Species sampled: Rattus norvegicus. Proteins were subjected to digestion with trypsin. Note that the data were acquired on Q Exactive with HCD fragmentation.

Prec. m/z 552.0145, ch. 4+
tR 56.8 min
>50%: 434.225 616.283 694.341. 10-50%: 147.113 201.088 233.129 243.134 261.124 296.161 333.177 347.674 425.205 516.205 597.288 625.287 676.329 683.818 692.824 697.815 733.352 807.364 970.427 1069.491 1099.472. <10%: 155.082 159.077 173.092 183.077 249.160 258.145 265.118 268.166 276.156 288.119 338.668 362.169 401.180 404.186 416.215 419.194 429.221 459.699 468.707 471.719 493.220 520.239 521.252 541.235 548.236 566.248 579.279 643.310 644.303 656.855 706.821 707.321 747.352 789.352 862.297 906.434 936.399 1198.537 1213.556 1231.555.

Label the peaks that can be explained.
y1+: 147.113
y2+: 276.156
y3+: 333.177
y4+: 434.225
y5+: 597.288
y6+: 694.341
y6++: 347.674
b2+: 201.088
b7++: 425.205
b10++: 625.287
b11++: 706.821
y2-H2O+: 258.145
y4-H2O+: 416.215
y5-H2O+: 579.279
y6-H2O+: 676.329
y6-H2O++: 338.668
b2-H2O+: 183.077
b3-H2O+: 296.161
b10-H2O+: 1231.555
b10-H2O++: 616.283
b11-H2O++: 697.815
b12-H2O++: 747.352
a2+: 173.092
int(TG): 159.077
int(PY-CO): 233.129
int(LE): 243.134
int(PY): 261.124
int(YT): 265.118
int(TGE): 288.119
int(PYT): 362.169
int(DRE): 401.180
int(PYTG): 419.194
int(DRED): 516.205
int(PYTGE): 548.236
b11++ isotope: 707.321

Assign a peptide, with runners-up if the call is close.
1. EALEYKDREDYVPYTGEK, probability 0.99

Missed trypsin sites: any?
2 skipped, after K6 and R8.

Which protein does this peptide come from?
Tropomodulin 3 (Tmod3, F7F0R0), residues 76 to 93.

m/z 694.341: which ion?
What appears at m/z 694.341 is y6+, namely the last 6 residues (PYTGEK), charge 1+.